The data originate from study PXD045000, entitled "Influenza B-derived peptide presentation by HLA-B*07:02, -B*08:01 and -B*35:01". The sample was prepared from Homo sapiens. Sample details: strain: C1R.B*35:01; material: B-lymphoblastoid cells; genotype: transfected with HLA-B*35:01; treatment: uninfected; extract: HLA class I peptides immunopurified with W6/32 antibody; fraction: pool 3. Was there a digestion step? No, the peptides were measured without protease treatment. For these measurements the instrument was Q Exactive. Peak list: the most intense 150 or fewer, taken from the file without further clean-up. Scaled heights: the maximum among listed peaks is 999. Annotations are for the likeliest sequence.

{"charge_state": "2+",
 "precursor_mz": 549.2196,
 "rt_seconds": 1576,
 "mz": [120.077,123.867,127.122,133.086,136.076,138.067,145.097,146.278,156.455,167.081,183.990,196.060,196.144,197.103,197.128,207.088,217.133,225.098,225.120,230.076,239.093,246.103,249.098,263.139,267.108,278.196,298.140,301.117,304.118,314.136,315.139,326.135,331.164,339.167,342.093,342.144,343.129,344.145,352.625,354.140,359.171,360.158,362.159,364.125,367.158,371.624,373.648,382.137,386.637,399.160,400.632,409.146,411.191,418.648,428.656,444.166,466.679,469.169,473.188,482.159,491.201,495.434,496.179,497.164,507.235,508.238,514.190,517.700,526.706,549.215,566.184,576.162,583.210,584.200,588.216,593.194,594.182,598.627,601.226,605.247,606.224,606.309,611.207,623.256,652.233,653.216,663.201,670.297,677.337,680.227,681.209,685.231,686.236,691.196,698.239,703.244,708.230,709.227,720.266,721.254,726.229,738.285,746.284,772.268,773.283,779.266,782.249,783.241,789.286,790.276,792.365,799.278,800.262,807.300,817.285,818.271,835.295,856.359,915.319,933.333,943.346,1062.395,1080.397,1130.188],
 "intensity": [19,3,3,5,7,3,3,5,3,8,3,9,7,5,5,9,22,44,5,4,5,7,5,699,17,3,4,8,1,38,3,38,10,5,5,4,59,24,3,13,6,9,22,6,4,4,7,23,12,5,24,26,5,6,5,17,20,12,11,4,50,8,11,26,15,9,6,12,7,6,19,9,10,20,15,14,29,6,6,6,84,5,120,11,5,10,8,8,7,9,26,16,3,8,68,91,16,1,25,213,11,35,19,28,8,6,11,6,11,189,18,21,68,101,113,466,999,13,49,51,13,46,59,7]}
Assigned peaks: 197.103 (a2), 207.088 (b2-H2O), 225.098 (b2), 230.076 (internal DN), 246.103 (b4(2+)), 249.098 (internal HE-H2O), 263.139 (y2), 267.108 (internal HE), 344.145 (b3-H2O), 354.140 (internal SHE), 359.171 (y3-H2O), 360.158 (y3-NH3), 362.159 (b3), 364.125 (internal HED-H2O), 382.137 (internal HED), 409.146 (b7-H2O(2+)), 428.656 (y7-NH3(2+)), 466.679 (b8(2+)), 469.169 (internal SHED), 473.188 (b4-H2O), 491.201 (b4), 497.164 (internal HEDD), 549.215 (parent(2+)), 588.216 (b5-H2O), 606.224 (b5), 703.244 (b6-H2O), 721.254 (b6), 807.300 (a7), 817.285 (b7-H2O), 818.271 (b7-NH3), 835.295 (b7), 915.319 (b8-NH3), 943.346 (y8-NH3)
Top hit: HSHEDDNPF
Est. probability: 99%
Modified residues: none; Calculated monoisotopic mass: 1096.4210 Da; Error: +3.3 ppm; Cleavages seen: 7 of 8; Source protein: Polyadenylate-binding protein-interacting protein 2 (PAIP2, Q9BPZ3); Residues: 23-31; Organism: Homo sapiens